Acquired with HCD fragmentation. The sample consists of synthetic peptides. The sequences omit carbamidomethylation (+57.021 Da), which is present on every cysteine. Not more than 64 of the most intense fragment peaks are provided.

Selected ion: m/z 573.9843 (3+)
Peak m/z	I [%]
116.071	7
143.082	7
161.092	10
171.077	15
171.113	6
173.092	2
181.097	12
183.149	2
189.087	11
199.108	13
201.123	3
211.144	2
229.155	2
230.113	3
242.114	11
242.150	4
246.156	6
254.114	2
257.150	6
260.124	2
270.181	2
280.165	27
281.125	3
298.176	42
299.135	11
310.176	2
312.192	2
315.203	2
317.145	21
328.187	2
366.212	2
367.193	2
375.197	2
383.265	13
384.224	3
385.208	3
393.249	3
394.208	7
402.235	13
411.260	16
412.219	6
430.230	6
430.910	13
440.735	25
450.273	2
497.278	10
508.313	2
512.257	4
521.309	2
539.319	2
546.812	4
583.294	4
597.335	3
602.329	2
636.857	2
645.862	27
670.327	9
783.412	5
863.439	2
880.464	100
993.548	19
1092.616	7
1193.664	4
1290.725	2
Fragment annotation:
a2: 161.092
b2-H2O: 171.077
internal GL: 171.113
internal TA: 173.092
internal PT-H2O: 181.097
internal LP-CO: 183.149
b2: 189.087
internal PT: 199.108
internal TV: 201.123
internal LP: 211.144
internal TAG: 230.113
b3-H2O: 242.114
internal AGL: 242.150
y2: 246.156
b3: 260.124
internal PTV-H2O: 280.165
internal PTV: 298.176
b4-H2O: 299.135
internal LPT: 312.192
b4: 317.145
y3: 375.197
a5: 402.235
internal LPTV: 411.260
b5-H2O: 412.219
b5: 430.230
y8²⁺: 440.735
y9²⁺: 497.278
internal PTVLP: 508.313
y4: 512.257
y10²⁺: 546.812
y5: 583.294
y11²⁺: 597.335
y12-H2O²⁺: 636.857
y12²⁺: 645.862
y6: 670.327
y7: 783.412
y8-NH3: 863.439
y8: 880.464
y9: 993.548
y10: 1092.616
y11: 1193.664
y12: 1290.725
Suggested sequence: STAGLPTVLPLSAHEAR
Posterior probability: 0.99
Modifications: none; Formula: C75H126N22O24; Neutral mass: 1718.931 Da